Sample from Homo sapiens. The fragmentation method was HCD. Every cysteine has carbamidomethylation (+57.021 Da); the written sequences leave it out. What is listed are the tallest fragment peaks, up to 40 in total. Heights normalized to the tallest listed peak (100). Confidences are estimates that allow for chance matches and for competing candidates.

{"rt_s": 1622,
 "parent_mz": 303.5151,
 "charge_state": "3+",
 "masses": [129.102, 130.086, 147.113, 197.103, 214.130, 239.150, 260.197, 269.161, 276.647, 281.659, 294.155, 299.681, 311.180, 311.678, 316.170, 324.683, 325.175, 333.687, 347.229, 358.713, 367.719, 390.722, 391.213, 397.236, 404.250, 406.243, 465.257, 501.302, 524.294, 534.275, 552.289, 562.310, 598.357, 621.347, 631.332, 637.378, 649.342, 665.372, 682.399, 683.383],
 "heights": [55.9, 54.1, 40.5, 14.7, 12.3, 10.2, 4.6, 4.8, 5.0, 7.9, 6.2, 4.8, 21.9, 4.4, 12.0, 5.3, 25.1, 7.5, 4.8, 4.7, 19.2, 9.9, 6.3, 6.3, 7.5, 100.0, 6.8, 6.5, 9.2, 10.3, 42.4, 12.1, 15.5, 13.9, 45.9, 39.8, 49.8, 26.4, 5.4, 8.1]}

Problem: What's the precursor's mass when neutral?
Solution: First m/z − 1.00728, then × 3: 907.523 Da.

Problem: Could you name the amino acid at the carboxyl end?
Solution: K (lysine).

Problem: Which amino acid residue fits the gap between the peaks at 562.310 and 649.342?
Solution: The two peaks differ by 87.032; this matches serine (S), residue mass 87.032.

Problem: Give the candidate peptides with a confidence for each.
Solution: PGRPPGSIK (near certain)

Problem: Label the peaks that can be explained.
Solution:
129.102  y1-H2O
130.086  y1-NH3
147.113  y1
214.130  int. GR
260.197  y2
281.659  b6(2+)
294.155  b3-NH3
299.681  y6(2+)
311.180  b3
316.170  b7-H2O(2+)
325.175  b7(2+)
347.229  y3
391.213  b4-NH3
397.236  y8-H2O(2+)
404.250  y4
406.243  y8(2+)
501.302  y5
562.310  b6
598.357  y6
621.347  a7
631.332  b7-H2O
649.342  b7

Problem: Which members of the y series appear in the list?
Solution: y1, y2, y3, y4, y5, y6 and y8.

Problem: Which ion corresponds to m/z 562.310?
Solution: m/z 562.310 is identified as b6, representing the first 6 residues (PGRPPG), charge 1+.

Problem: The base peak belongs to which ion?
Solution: m/z 406.243 is y8(2+): the last 8 residues (GRPPGSIK), charge 2+.

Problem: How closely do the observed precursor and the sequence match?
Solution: The computed m/z is 303.5153; the error is therefore -0.5 ppm.